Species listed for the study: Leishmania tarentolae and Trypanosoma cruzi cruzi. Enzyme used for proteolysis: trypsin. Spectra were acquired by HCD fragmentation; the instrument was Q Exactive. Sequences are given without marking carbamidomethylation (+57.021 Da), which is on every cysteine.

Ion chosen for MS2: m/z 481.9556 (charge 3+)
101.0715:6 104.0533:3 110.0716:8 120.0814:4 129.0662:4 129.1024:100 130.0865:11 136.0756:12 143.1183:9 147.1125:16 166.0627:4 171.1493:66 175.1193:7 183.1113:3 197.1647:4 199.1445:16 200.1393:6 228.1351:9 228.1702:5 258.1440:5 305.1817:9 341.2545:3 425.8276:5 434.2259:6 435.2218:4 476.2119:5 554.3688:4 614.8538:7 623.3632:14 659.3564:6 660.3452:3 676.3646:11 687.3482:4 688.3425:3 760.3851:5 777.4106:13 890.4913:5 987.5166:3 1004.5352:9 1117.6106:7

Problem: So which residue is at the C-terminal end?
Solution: Lysine (K)

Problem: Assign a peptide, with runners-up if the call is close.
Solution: VVKLNLTNKEGTK (confidence 99%)

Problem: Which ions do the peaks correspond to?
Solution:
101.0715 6 ?
104.0533 3 ?
110.0716 8 ?
120.0814 4 ?
129.0662 4 ?
129.1024 100 y1-H2O+
130.0865 11 y1-NH3+
136.0756 12 ?
143.1183 9 ?
147.1125 16 y1+
166.0627 4 ?
171.1493 66 a2+
175.1193 7 ?
183.1113 3 ?
197.1647 4 ?
199.1445 16 b2+
200.1393 6 int. LN-CO
228.1351 9 int. LN
228.1702 5 int. VK
258.1440 5 int. KE
305.1817 9 y3+
341.2545 3 int. VKL
425.8276 5 ?
434.2259 6 y4+
435.2218 4 ?
476.2119 5 ?
554.3688 4 b5+
614.8538 7 y11-NH3++
623.3632 14 y11++
659.3564 6 ?
660.3452 3 ?
676.3646 11 y6+
687.3482 4 ?
688.3425 3 ?
760.3851 5 y7-NH3+
777.4106 13 y7+
890.4913 5 y8+
987.5166 3 y9-NH3+
1004.5352 9 y9+
1117.6106 7 y10+

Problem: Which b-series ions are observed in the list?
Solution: b2 and b5.

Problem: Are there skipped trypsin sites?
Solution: Total missed: 2 (after K3 and K9).